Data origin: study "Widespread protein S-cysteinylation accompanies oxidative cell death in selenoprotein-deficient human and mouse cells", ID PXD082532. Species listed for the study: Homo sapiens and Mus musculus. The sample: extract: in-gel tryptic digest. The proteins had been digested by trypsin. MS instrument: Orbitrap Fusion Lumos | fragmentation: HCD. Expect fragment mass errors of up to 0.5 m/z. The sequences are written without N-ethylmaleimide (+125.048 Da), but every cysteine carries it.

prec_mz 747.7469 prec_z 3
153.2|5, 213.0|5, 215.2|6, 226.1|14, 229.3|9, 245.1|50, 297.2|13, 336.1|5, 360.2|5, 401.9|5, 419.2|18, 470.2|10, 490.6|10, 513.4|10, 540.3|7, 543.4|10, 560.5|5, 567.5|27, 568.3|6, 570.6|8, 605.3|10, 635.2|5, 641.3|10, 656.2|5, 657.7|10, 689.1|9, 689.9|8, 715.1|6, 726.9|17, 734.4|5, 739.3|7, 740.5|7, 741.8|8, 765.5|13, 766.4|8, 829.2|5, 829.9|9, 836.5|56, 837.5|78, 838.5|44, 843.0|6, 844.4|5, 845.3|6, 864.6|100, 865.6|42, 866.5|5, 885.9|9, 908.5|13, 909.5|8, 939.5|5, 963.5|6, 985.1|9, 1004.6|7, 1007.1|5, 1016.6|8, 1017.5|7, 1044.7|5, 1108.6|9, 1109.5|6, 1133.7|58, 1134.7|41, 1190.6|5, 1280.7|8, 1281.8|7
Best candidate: AAGR(+14.02)GIPAGVPM(+15.99)PQAPAGLAGPVR
Estimated confidence: 0.35
Neutral mass: 2240.219 Da
Peak annotations: b10 at 864.6; y9 at 837.5; y12 at 1133.7; y9 isotope at 838.5; b10 isotope at 865.6; y12 isotope at 1134.7; y12++ at 567.5; y9++ at 419.2; b9 at 765.5; y10 at 908.5; y13++ at 641.3; b12 at 1108.6; y13 at 1280.7; b9 isotope at 766.4; y10 isotope at 909.5; y8 at 740.5; b6 at 540.3; y13 isotope at 1281.8; b12 isotope at 1109.5